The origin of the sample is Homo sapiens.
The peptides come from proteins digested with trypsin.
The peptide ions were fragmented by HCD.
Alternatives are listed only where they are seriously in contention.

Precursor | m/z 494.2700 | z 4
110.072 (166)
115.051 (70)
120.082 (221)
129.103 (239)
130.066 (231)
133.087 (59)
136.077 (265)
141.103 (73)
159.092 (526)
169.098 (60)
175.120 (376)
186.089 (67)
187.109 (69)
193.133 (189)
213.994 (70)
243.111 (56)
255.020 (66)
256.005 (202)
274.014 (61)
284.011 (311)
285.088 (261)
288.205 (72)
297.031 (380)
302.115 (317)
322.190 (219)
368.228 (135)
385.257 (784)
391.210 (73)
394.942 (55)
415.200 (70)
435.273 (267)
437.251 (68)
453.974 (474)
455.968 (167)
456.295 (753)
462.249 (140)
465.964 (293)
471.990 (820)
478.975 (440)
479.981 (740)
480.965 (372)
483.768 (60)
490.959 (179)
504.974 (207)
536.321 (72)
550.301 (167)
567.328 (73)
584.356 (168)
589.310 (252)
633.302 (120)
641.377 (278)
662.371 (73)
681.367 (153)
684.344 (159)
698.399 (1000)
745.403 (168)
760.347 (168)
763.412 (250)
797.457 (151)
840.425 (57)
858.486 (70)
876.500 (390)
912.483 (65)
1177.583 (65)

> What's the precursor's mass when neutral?
Evaluating 4 × (m/z − 1.00728) gives 1973.051 Da.

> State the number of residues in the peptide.
It contains 19 residues.

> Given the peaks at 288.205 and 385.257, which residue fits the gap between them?
Here the gap is 97.052, a match for proline (P) with its residue mass of 97.053.

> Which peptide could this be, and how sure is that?
* APGHVSLTLWDVGGQAPLR - high

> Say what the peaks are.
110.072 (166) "imm H"
115.051 (70) "internal GG"
120.082 (221) "unknown"
129.103 (239) "unknown"
130.066 (231) "unknown"
133.087 (59) "unknown"
136.077 (265) "unknown"
141.103 (73) "a2"
159.092 (526) "imm W"
169.098 (60) "b2"
175.120 (376) "y1"
186.089 (67) "internal GQ"
187.109 (69) "internal VS"
193.133 (189) "y3²⁺"
213.994 (70) "unknown"
243.111 (56) "internal GGQ"
255.020 (66) "unknown"
256.005 (202) "unknown"
274.014 (61) "unknown"
284.011 (311) "unknown"
285.088 (261) "unknown"
288.205 (72) "y2"
297.031 (380) "unknown"
302.115 (317) "internal WD"
322.190 (219) "unknown"
368.228 (135) "y3-NH3"
385.257 (784) "y3"
391.210 (73) "internal PGHV"
394.942 (55) "unknown"
415.200 (70) "internal LWD"
435.273 (267) "unknown"
437.251 (68) "internal HVSL"
453.974 (474) "unknown"
455.968 (167) "unknown"
456.295 (753) "y4"
462.249 (140) "b5"
465.964 (293) "unknown"
471.990 (820) "unknown"
478.975 (440) "unknown"
479.981 (740) "unknown"
480.965 (372) "unknown"
483.768 (60) "unknown"
490.959 (179) "unknown"
504.974 (207) "unknown"
536.321 (72) "unknown"
550.301 (167) "unknown"
567.328 (73) "y5-NH3"
584.356 (168) "y5"
589.310 (252) "b11²⁺"
633.302 (120) "unknown"
641.377 (278) "y6"
662.371 (73) "b7"
681.367 (153) "y7-NH3"
684.344 (159) "unknown"
698.399 (1000) "y7"
745.403 (168) "b8-H2O"
760.347 (168) "unknown"
763.412 (250) "b8"
797.457 (151) "unknown"
840.425 (57) "unknown"
858.486 (70) "b9-H2O"
876.500 (390) "b9"
912.483 (65) "unknown"
1177.583 (65) "unknown"

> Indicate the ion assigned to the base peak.
Peak m/z 698.399 -> y7: the last 7 residues (GGQAPLR), charge 1+.

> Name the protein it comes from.
ADP-ribosylation factor-like protein 11 (ARL11, Q969Q4), residues 53 to 71.

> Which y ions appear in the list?
y1, y2, y3, y4, y5, y6 and y7.

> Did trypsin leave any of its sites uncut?
No.